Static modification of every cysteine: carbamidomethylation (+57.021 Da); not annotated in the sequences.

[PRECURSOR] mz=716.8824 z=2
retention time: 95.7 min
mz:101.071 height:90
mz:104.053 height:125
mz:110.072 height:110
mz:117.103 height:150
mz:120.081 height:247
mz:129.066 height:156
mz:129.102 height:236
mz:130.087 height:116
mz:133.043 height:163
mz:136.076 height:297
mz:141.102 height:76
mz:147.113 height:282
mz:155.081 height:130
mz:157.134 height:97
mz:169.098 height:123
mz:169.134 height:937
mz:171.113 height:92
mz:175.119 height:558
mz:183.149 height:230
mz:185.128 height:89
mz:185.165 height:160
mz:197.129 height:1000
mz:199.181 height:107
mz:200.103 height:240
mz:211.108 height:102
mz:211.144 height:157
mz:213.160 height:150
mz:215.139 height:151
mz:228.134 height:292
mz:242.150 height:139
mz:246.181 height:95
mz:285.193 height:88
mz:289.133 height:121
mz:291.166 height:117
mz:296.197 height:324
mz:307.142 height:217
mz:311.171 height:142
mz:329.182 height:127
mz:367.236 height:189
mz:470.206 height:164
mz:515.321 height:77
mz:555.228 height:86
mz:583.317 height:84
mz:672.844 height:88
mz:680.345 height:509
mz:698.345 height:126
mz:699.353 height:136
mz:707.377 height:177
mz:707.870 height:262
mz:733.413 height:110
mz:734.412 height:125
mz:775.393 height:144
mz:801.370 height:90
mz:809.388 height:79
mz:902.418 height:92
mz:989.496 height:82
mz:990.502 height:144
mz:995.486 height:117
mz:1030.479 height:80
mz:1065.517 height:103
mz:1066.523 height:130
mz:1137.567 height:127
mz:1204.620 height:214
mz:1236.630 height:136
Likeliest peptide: PVVAASVEPLYCK - 0.99
Modified residues: only the fixed ones | Precursor mass error: +4.9 ppm | Matched intensity: 53% | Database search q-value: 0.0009 | Species: Caenorhabditis elegans | Observed mass: 1431.750 Da | Residues the ladder does not order: P1-V2, S6-V7, P9-L10
Explained peaks:
129.102 y1-H2O
130.087 y1-NH3
133.043 immonium C(cam)
136.076 immonium Y
147.113 y1
169.134 a2
171.113 int VA
183.149 int PL-CO
197.129 b2
211.144 int PL
242.150 int VAA
289.133 y2-H2O
296.197 b3
307.142 y2
329.182 int VAAS
367.236 b4
470.206 y3
680.345 y5
707.870 parent-H2O^2
809.388 y6
995.486 y8
1066.523 y9
1137.567 y10
1236.630 y11

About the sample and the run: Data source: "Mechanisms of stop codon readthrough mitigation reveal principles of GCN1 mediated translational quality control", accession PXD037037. Species listed for the study: Caenorhabditis elegans and Homo sapiens. Peptides were generated by digestion with trypsin. Setup: Q Exactive HF, HCD.